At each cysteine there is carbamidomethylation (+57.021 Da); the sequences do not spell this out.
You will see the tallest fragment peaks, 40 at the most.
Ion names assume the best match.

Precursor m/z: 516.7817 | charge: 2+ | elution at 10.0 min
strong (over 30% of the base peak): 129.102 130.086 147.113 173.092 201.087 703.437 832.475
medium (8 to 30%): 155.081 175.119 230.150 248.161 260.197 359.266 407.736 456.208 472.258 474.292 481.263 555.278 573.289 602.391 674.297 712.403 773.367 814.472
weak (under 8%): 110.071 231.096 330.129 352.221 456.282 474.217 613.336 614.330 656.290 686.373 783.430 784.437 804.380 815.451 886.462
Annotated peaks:
  147.113 y1 +K
  260.197 y2 +L
  359.266 y3 +V
  474.292 y4 +D
  602.391 y5 +K
  703.437 y6 +T
  352.221 y6(2+)
  832.475 y7 +E
  481.263 y8(2+) +E
  201.087 b2 +AE
  330.129 b3 +E
  674.297 b6 +TKD
  773.367 b7 +V
  129.102 y1-18
  130.086 y1-17
  456.282 y4-18
  814.472 y7-18
  815.451 y7-17
  407.736 y7-18(2+)
  472.258 y8-18(2+)
  656.290 b6-18
  173.092 a2
  230.150 internal-TK
  231.096 internal-ET
  474.217 internal-ETKD
ID: AEETKDVLK
Estimated confidence: 0.99
PTMs: none
Elemental formula: C44H77N11O17
Calculated monoisotopic mass: 1031.5499 Da
Share of listed intensity explained: 83%
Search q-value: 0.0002
Precursor neutral mass: 1031.549 Da

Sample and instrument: The proteins underwent trypsin digestion. Acquisition: HCD on Orbitrap Exploris 480.